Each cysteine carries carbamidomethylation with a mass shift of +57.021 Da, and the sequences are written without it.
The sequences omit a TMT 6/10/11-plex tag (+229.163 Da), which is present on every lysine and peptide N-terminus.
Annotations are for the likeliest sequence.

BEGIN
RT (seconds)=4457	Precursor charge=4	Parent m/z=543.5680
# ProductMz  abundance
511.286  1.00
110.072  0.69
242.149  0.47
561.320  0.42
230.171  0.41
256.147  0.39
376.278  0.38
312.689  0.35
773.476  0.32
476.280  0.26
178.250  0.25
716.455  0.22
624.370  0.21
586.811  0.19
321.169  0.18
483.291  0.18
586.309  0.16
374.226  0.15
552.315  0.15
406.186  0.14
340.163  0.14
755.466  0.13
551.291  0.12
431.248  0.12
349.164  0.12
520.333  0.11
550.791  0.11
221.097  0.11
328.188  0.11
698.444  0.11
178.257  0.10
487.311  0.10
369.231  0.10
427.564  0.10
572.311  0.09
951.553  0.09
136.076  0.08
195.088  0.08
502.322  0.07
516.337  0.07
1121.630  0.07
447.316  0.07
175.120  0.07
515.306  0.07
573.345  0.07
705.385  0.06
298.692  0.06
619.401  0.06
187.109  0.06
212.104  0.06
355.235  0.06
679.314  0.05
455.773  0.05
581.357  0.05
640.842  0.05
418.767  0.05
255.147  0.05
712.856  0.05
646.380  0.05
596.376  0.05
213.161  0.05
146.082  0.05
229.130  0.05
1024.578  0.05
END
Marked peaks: nothing assigned
Possible peptides: unidentified

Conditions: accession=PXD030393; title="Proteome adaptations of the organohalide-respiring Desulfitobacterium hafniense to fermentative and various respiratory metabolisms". Sample organism: Desulfitobacterium hafniense DCB-2. Conditions of this sample: strain: DCB-2; material: cells; extract: OFF-Gel peptide fraction; fraction: 09. Enzyme: trypsin. Fragmentation was carried out by HCD, with Orbitrap Fusion Lumos as the instrument.